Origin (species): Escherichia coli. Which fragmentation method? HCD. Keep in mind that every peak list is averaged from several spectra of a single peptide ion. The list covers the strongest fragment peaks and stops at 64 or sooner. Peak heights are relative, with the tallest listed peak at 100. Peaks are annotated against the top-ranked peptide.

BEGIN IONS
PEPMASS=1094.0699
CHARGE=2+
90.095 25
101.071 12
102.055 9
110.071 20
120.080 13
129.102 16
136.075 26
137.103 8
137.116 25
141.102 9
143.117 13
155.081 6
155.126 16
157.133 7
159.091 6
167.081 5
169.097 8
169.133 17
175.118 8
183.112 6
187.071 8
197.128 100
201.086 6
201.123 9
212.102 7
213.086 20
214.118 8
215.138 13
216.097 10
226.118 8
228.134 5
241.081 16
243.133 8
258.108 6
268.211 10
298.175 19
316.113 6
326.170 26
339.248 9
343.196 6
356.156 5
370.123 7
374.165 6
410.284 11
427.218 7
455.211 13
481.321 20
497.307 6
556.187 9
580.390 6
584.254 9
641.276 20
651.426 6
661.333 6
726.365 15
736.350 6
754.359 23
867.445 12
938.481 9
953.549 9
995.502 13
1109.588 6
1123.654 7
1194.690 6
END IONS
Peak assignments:
  102.055 immonium E
Peptide call: LM[Carbamyl]EEEGILAGISSGAAVAAALK[Carbamyl] [about even]